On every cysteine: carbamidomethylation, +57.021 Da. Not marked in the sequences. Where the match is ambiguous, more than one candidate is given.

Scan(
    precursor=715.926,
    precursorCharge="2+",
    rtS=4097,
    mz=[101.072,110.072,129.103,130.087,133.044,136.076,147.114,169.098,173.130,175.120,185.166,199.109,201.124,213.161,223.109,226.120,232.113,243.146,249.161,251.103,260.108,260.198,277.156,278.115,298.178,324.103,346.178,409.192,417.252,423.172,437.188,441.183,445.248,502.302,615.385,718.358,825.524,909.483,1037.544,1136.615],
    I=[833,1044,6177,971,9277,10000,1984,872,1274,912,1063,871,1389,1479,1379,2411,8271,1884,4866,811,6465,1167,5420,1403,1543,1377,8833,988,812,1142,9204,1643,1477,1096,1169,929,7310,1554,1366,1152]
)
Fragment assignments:
mz,ion
101.072,immonium Q
129.103,y1-H2O
130.087,y1-NH3
136.076,immonium Y
147.114,y1
173.130,a2
201.124,b2
260.198,y2
346.178,b3-H2O
502.302,y4
615.385,y5
825.524,y7
Leading candidate: LSYNKPILNQLK
Chance of being right: 99%
Alternative assignments: -
Chemical formula: C66H111N17O18
Matched intensity: 37%
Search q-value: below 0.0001
Source protein: Ubiquinone biosynthesis protein (CAALFM_CR09590WA, A0A1D8PU08)
Position in protein: 166-177
Protein's organism: Candida albicans
Residues whose order the peaks leave open: L1-S2, Y3-K5, P6-I7, N9-Q10

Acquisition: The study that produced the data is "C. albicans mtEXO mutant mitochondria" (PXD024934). This one is from Candida albicans. Sample conditions: material: isolated mitochondria; extract: FASP trypsin digest. Enzymatic digestion was performed using trypsin. MS/MS on LTQ Orbitrap Elite, fragmentation by HCD.